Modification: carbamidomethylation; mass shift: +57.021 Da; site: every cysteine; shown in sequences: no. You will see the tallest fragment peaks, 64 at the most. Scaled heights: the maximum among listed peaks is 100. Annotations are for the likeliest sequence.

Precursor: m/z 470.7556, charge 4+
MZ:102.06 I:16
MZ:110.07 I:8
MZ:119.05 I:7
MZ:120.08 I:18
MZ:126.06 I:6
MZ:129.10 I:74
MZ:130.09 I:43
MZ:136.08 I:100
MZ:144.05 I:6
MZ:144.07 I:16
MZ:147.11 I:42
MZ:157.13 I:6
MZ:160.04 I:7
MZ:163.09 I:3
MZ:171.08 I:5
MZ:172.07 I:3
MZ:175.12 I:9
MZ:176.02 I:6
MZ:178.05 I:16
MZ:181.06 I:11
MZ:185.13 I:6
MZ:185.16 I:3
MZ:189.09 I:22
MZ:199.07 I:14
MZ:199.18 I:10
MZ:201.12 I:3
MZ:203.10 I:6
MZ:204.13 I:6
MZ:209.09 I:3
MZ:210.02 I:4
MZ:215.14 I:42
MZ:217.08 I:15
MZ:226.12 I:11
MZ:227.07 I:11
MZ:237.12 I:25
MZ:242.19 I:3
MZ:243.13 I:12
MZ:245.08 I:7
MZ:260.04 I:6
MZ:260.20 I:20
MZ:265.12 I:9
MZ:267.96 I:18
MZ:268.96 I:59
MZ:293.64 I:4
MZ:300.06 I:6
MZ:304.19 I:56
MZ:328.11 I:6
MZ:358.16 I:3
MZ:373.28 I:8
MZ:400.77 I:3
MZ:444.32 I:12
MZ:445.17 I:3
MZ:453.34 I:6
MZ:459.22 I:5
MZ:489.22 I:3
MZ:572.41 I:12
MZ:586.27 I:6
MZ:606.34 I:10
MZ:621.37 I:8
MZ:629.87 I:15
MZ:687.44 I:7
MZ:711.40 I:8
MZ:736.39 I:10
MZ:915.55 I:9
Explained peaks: {"y1 +K": 147.11, "y2 +L": 260.20, "y3 +L": 373.28, "y4 +A": 444.32, "y5 +K": 572.41, "y6 +D": 687.44, "y7^2+ +L": 400.77, "y8 +D": 915.55, "y11^2+ +TNK": 629.87, "y12^2+ +Y": 711.40, "b2 +LE": 243.13, "b3 +D": 358.16, "y1-18": 129.10, "y1-17": 130.09, "y2-18": 242.19, "a2": 215.14, "internal TNKD": 459.22, "Imm-E": 102.06, "Imm-Y": 136.08}
Candidate sequences:
1. LEDTYTNKDLDKALLK - near certain
Elemental formula: C83H138N20O29; Theoretical neutral mass: 1878.9939 Da; Error: -0.3 ppm; Bonds covered: 12 of 15; From protein: Hydroxymethylglutaryl-CoA synthase, mitochondrial (HMGCS2, P54868); Location: 343-358; Taxon: Homo sapiens; Observed mass: 1878.993 Da; Order taken from the database: L1-E2, T6-K8

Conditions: This sample is of Homo sapiens origin. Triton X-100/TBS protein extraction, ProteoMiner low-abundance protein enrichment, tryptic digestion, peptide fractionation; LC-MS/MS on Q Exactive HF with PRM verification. Conditions of this sample: material: colon tissue; method: LC-MS/MS, Q Exactive HF. The protein sample was treated with trypsin for digestion. Fragmentation used: HCD.